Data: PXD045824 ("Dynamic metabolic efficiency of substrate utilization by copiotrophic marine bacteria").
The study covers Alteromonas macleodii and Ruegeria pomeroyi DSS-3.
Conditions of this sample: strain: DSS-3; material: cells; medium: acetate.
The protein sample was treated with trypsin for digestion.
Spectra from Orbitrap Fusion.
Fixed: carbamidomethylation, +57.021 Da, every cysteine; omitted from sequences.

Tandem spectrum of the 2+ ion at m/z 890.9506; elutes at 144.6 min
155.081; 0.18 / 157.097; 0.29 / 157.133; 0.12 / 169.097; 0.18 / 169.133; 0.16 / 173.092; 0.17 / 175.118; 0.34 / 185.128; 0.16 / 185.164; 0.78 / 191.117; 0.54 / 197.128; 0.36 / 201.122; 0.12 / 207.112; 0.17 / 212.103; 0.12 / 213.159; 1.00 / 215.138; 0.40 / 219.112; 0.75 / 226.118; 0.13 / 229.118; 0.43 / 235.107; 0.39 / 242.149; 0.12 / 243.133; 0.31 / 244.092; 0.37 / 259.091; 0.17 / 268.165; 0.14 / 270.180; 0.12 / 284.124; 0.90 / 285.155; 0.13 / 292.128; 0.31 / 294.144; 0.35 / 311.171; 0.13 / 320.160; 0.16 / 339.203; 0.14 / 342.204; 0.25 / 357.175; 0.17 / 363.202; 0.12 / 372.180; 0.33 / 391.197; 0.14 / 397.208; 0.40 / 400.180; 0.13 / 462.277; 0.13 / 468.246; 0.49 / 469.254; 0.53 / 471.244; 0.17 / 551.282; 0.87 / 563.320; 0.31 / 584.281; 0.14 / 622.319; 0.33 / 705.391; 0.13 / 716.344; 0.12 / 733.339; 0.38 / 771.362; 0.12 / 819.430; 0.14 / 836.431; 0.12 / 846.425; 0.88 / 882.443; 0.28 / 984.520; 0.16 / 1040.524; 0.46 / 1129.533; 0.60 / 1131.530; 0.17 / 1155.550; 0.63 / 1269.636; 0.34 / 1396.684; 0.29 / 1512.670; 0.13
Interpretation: GVLDGALDGFMAATLAMK - 99%
Formula: C78H129N19O24S2 | Precursor error: -1.8 ppm | Matched intensity: 17% | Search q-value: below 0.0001 | Protein match: Peptide chain release factor 2 (prfB, Q5LQA8) | Position in protein: 345-362 | Protein's organism: Ruegeria pomeroyi | Neutral mass: 1779.887 Da
Assigned peaks: 157.097 b_2; 270.180 b_3; 462.277 y_4; 563.320 y_5; 705.391 y_7; 836.431 y_8; 882.443 p-NH3++; 1040.524 y_10; 1129.533 b_12-H2O; 1155.550 y_11; 1396.684 y_14
Likely interfering peptide: VLEEFDLPADLATAFAG [z=2] - 213.159 b_2; 294.144 y_3; 342.204 b_3; 471.244 b_4; 733.339 b_6; 846.425 b_7